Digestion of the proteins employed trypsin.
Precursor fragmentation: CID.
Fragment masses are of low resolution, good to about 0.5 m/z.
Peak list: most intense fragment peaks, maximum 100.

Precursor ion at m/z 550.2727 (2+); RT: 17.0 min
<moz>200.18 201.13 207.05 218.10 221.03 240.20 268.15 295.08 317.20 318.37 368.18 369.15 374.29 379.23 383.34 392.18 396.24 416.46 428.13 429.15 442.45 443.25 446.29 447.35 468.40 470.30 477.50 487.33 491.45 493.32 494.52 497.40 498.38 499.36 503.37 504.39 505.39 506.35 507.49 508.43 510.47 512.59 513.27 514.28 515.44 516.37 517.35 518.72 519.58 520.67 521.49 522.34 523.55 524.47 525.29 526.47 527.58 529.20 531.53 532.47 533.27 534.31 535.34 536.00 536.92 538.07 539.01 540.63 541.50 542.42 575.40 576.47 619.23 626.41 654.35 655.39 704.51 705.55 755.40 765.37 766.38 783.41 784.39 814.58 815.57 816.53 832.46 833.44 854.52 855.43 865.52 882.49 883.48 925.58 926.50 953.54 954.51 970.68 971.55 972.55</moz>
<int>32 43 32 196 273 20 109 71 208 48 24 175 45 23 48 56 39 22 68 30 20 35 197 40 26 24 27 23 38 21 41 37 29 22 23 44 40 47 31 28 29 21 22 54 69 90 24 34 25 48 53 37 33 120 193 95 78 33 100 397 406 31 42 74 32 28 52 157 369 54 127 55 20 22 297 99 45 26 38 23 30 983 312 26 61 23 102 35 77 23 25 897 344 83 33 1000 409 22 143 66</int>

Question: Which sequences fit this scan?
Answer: [Gln->pyro-Glu]-QRQEEEVAK
Conf.: 0.99

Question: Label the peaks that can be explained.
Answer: 200.18 is y2-H2O; 201.13 is y2-NH3; 218.10 is y2; 240.20 is a2; 268.15 is b2; 317.20 is y3; 368.18 is a3; 379.23 is b3-NH3; 396.24 is b3; 446.29 is y4; 447.35 is y4 isotope; 525.29 is b4; 541.50 is precursor-H2O++; 575.40 is y5; 576.47 is y5 isotope; 654.35 is b5; 655.39 is b5 isotope; 765.37 is b6-H2O; 766.38 is b6-NH3; 783.41 is b6; 784.39 is b6 isotope; 832.46 is y7; 833.44 is y7 isotope; 865.52 is b7-NH3; 882.49 is b7; 883.48 is b7 isotope; 953.54 is b8; 954.51 is b8 isotope; 971.55 is y8-NH3; 972.55 is y8-NH3 isotope

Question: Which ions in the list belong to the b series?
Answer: b2, b3, b4, b5, b6, b7 and b8.

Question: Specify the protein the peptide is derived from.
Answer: Uncharacterized protein (SAMN02745229_02497, A0A1M5ZNI9, Butyrivibrio fibrisolvens), residues 562 to 570.

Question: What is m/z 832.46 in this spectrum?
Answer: The signal at m/z 832.46 is annotated y7: the last 7 residues (QEEEVAK), charge 1+.